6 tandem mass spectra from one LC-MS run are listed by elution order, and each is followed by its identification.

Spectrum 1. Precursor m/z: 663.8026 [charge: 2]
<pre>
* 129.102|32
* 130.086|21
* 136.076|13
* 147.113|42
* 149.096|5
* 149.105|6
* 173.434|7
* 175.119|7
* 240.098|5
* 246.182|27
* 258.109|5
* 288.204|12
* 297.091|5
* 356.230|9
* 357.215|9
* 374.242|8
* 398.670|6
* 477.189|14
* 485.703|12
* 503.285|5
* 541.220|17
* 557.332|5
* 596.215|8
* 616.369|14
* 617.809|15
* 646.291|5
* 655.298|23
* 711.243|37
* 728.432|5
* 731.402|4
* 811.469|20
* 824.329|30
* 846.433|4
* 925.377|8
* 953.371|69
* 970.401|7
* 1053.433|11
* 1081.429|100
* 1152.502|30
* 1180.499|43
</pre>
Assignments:
147.11: y1
246.18: y2
374.24: y3
503.29: y4
616.37: y5
731.40: y6
596.22: b4
711.24: b5
824.33: b6
953.37: b7
477.19: b7(2+)
1081.43: b8
541.22: b8(2+)
1180.50: b9
129.10: y1-H2O
130.09: y1-NH3
356.23: y3-H2O
357.22: y3-NH3
297.09: a2
925.38: a7
1053.43: a8
1152.50: a9
655.30: precursor-NH3(2+)
240.10: int(EQ-H2O)
258.11: int(EQ)
136.08: imm Y
Top hit: YC[+58.0055]RDDIEQVK
Reliability: fairly high, 90%
Protein match: Integrin beta-3 (Itgb3, O54890)

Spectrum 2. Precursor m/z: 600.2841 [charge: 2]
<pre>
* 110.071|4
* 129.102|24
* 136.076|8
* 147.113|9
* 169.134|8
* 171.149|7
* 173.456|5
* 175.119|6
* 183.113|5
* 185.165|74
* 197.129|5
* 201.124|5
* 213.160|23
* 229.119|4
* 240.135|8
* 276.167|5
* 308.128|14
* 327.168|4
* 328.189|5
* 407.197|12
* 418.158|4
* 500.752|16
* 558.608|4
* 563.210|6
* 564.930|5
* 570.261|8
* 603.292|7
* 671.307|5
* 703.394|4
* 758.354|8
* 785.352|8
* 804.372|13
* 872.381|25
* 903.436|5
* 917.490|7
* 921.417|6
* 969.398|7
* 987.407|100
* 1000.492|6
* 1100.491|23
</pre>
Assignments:
147.11: y1
308.13: y2
407.20: y3
570.26: y4
671.31: y5
785.35: y6
872.38: y7
987.41: y8
1100.49: y9
213.16: b2
328.19: b3
129.10: y1-H2O
969.40: y8-H2O
185.17: a2
201.12: int(LD-CO)
229.12: int(LD)
418.16: int(DSNT)
136.08: imm Y
Top hit: VLDSNTYVC[+58.0055]K
Reliability: fairly high, 90%
Protein match: Macrophage colony-stimulating factor 1 receptor (Csf1r, P09581)

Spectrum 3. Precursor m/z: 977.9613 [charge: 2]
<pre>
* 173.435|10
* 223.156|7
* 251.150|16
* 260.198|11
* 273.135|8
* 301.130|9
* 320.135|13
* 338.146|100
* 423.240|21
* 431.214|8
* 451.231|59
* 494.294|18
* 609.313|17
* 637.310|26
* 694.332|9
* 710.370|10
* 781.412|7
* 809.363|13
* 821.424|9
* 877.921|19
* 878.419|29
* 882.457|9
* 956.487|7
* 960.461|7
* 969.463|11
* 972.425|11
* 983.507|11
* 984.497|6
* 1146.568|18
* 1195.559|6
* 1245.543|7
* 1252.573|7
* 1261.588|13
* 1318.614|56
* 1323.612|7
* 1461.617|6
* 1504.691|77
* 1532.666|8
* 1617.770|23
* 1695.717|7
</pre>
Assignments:
260.20: y2
494.29: y4
609.31: y5
710.37: y6
781.41: y7
882.46: y8
983.51: y9
1146.57: y10
1261.59: y11
1318.61: y12
1504.69: y13
1617.77: y14
877.92: y15(2+)
338.15: b3
451.23: b4
637.31: b5
694.33: b6
809.36: b7
972.43: b8
1245.54: b11
1461.62: b13
1532.67: b14
1695.72: b15
320.14: b3-H2O
423.24: a4
969.46: precursor-NH3(2+)
223.16: int(HL-CO)
251.15: int(HL)
878.42: y15(2+)+i
984.50: y9+i
Top hit: AEHLWGDYTTATDAYLK
Reliability: high, 99%
Explained intensity: 89%
Protein match: Perforin-1 (Prf1, P10820)

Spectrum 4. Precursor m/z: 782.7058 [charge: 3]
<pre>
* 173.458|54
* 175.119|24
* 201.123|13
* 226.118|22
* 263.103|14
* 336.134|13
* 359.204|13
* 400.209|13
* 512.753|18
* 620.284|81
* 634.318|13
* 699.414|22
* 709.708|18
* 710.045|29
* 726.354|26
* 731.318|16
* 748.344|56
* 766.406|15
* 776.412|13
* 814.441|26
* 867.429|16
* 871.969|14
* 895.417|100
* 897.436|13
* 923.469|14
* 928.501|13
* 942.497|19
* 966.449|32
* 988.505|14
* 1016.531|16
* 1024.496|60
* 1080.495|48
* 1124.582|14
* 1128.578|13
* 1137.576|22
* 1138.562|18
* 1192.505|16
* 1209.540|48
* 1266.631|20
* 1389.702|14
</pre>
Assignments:
175.12: y1
336.13: y2
620.28: y5
748.34: y6
966.45: y8
1080.50: y9
1209.54: y10
766.41: b7
1024.50: b9
512.75: b9(2+)
1137.58: b10
1266.63: b11
726.35: b13(2+)
731.32: y6-NH3
1192.51: y10-NH3
226.12: b2-NH3
201.12: int(TV)
1138.56: b10+i
Top hit: NKPEPTVEEIENAFQGNLC[+58.0055]R
Reliability: fairly high, 90%
Protein match: Xanthine dehydrogenase/oxidase (Xdh, Q00519)

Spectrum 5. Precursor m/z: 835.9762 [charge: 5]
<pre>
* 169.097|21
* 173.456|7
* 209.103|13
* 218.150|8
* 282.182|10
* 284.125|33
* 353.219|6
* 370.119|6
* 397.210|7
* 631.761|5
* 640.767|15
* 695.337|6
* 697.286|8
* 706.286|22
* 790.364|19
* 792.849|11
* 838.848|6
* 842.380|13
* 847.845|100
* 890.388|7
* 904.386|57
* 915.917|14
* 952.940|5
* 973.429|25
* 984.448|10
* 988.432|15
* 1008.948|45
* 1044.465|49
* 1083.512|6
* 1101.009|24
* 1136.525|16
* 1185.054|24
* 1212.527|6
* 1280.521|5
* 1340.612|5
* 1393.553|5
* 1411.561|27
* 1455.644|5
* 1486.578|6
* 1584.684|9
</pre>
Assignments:
218.15: y2
695.34: y6
984.45: y8
1083.51: y9
1340.61: y11
1455.64: y12
1584.68: y13
792.85: y13(2+)
842.38: y14(2+)
915.92: y15(2+)
973.43: y16(2+)
1008.95: y17(2+)
1044.47: y18(2+)
1101.01: y19(2+)
1136.53: y20(2+)
1185.05: y21(2+)
790.36: y21(3+)
209.10: b2
370.12: b3
1280.52: b11
640.77: b11(2+)
1411.56: b12
706.29: b12(2+)
847.85: b15(2+)
904.39: b16(2+)
988.43: b18(2+)
631.76: b11-H2O(2+)
1393.55: b12-H2O
697.29: b12-H2O(2+)
169.10: int(PA)
282.18: int(LPA)
284.13: int(PAD)
353.22: int(PAIA)
397.21: int(PADL)
Top hit: AHC[+58.0055]LSEVEHDTMPADLPAIAADFVEDQEVC[+58.0055]KNYAEAK
Reliability: fairly high, 90%
Protein match: Albumin (Alb, P07724)

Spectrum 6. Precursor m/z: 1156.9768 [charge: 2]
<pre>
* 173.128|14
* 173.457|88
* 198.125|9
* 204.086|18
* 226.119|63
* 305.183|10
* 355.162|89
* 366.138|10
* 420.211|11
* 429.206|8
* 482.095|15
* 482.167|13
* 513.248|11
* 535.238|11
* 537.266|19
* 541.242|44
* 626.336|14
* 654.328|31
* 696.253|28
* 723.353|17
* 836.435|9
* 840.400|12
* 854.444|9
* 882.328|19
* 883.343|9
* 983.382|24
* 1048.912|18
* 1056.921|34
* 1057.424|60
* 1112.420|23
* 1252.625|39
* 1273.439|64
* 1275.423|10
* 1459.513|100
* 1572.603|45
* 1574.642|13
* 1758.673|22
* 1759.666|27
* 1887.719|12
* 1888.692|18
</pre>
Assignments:
305.18: y3
420.21: y4
535.24: y5
696.25: y6
882.33: y7
983.38: y8
1112.42: y9
1273.44: y10
1459.51: y11
1572.60: y12
1758.67: y13
1887.72: y14
1056.92: y16(2+)
854.44: b7
537.27: b5-H2O
723.35: b6-H2O
836.44: b7-H2O
173.13: a2
198.13: int(PQ-CO)
226.12: int(PQ)
355.16: int(PQE)
541.24: int(PQEW)
654.33: int(PQEWL)
840.40: int(PQEWLW)
883.34: y7+i
1057.42: y16(2+)+i
1759.67: y13+i
1888.69: y14+i
Top hit: SLPQEWLWC[+58.0055]ETWC[+58.0055]DDASK
Reliability: fairly high, 90%
Protein match: UDP-glucose:glycoprotein glucosyltransferase 1 (Uggt1, Q6P5E4)

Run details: The sample was obtained from Mus musculus. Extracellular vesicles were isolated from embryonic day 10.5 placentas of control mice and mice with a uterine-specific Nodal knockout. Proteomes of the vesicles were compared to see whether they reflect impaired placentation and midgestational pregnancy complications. Conditions of this sample: material: placental extracellular vesicles; time: embryonic day 10.5; extract: size exclusion chromatography EVs, gel band. Enzymatic digestion was performed using trypsin. Data acquired on Orbitrap Fusion.